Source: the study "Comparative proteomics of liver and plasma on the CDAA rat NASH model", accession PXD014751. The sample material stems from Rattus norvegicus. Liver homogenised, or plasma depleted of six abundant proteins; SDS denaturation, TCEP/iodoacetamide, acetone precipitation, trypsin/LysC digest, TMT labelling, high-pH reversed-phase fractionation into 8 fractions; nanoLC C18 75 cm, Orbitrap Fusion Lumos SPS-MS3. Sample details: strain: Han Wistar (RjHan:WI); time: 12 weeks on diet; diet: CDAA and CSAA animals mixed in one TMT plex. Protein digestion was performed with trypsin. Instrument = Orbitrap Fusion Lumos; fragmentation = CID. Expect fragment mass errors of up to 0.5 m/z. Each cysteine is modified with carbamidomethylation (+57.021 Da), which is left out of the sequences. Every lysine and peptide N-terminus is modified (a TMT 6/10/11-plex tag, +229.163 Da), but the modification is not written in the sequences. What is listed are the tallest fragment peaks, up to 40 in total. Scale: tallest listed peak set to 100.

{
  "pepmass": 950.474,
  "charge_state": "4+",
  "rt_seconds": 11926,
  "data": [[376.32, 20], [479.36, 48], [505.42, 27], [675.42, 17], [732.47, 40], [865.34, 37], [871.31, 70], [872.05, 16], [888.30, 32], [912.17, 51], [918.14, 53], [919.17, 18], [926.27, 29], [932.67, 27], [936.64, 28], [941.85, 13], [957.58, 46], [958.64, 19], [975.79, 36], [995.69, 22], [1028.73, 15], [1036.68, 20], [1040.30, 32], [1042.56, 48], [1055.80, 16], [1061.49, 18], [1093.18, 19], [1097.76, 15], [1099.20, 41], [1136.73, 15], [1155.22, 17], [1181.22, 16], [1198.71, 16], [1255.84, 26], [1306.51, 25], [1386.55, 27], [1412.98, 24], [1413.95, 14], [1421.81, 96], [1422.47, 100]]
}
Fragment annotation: y(1) +K 376.32, y(2) +E 505.42, y(4) +GL 675.42, y(5) +G 732.47, y(7) +PQ 957.58, y(7)^2 479.36, y(8) +A 1028.73, b(13)^2 975.79, b(14)^2 +E 1040.30, b(15)^2 +D 1097.76, b(16)^2 +D 1155.22, b(17)^2 +S 1198.71, b(18)^2 +N 1255.84, b(19)^2 +T 1306.51, b(21)^2 +CA 1421.81, b(21)-H2O^2 1412.98, y(7) M+1 958.64
Best candidate: TVLSLFDEDEDKVEDDSNTCAPQGGLEK
Match probability: 0.99
Other candidates: none
Modifications: only the fixed ones
Calculated monoisotopic mass: 3797.8762 Da
Explained intensity: 42%
Measured neutral mass: 3797.867 Da
Stretches of unproven order: T1-V13, P22-Q23, G25-L26